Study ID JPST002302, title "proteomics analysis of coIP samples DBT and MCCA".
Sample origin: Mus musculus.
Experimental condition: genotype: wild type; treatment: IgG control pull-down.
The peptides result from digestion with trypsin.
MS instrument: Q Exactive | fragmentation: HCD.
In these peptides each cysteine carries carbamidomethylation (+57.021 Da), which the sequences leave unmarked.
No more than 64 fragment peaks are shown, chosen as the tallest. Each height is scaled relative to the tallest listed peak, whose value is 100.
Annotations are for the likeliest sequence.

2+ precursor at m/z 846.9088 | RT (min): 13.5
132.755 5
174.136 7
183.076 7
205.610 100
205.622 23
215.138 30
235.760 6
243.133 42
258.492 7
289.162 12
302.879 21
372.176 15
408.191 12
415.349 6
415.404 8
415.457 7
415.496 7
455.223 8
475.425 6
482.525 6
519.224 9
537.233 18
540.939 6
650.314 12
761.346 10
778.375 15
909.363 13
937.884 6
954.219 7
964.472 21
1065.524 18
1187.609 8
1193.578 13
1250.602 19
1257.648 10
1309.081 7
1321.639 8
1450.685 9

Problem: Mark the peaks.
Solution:
y3	408.191
y4	537.233
y5	650.314
y6	778.375
y8	964.472
y9	1065.524
y11	1193.578
y12	1250.602
y13	1321.639
y14	1450.685
b2	243.133
b3	372.176
y4-H2O	519.224
y6-NH3	761.346
y13-CH4SO	1257.648
a2	215.138

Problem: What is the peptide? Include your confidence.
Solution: LEEAGGATSVQIEM[+15.9949]NK
Est. probability: 99%

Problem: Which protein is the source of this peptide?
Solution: Myosin-6 (Myh6, Q02566), residues 1152 to 1167 (other genes whose proteins hold it: 1).